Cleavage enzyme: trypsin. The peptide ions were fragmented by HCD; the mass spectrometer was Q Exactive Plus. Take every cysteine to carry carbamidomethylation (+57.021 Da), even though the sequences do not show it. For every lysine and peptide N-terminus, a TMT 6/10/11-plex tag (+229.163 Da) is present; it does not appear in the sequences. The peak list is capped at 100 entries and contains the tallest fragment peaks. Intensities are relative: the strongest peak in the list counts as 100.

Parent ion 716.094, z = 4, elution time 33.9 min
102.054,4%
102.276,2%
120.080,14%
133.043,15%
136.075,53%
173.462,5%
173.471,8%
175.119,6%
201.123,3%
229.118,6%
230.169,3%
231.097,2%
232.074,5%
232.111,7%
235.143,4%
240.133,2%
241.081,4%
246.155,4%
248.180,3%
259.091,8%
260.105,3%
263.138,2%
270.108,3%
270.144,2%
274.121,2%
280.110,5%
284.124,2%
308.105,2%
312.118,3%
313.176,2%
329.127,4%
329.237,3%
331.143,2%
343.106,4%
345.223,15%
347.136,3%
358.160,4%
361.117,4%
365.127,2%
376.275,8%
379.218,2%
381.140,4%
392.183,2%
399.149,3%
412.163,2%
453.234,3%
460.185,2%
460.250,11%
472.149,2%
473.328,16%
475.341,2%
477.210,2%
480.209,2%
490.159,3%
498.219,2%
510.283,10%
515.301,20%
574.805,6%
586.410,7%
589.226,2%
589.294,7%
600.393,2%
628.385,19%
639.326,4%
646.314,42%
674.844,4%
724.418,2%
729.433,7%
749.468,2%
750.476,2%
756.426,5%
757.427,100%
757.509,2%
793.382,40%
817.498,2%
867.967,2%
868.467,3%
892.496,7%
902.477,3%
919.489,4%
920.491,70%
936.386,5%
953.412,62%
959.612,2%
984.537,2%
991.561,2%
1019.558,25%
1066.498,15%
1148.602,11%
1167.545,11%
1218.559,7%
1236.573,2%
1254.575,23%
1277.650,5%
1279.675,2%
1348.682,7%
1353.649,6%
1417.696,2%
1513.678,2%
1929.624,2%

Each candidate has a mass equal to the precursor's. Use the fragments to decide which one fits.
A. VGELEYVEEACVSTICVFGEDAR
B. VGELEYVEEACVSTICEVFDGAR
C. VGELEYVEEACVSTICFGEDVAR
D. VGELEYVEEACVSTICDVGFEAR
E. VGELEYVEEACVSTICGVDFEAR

Which one? C, VGELEYVEEACVSTICFGEDVAR. Matches (b and y ions) = 19 for A, 19 for B, 23 for C, 19 for D and 19 for E.

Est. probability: 99%
Peak labels: 757.427 = b5, 920.491 = b6, 953.412 = y8, 136.075 = imm Y, 646.314 = y6, 793.382 = y7, 1019.558 = b7, 1254.575 = y11, 515.301 = b3, 628.385 = b4, 345.223 = y3, 133.043 = imm C(cam), 1066.498 = y9, 120.080 = imm F, 460.250 = y4, 1167.545 = y10, 1148.602 = b8, 259.091 = int EE, 232.111 = int CV-CO, 892.496 = a6, 589.294 = y5, 729.433 = a5, 1348.682 = b10, 175.119 = y1, 229.118 = int VE, 1353.649 = y12, 936.386 = y8-NH3, 1277.650 = b9, 232.074 = int AC, 280.110 = int CF-CO, 235.143 = int YV-CO, 246.155 = y2, 358.160 = int VEE, 361.117 = int EAC, 343.106 = int EAC-H2O, 329.127 = int CVS-H2O, 102.054 = imm E, 241.081 = int EE-H2O, 902.477 = b6-H2O, 260.105 = int CV, 490.159 = int EEAC, 230.169 = tag ion, 347.136 = int CVS, 329.237 = b1, 201.123 = int VE-CO, 477.210 = y8++, 1513.678 = y13, 600.393 = a4, 460.185 = int EACV, 991.561 = a7, 263.138 = int YV, 308.105 = int CF, 331.143 = int ACV, 1236.573 = y11-H2O, 392.183 = int EYV, 274.121 = int IC, 365.127 = int CFG, 231.097 = int EE-CO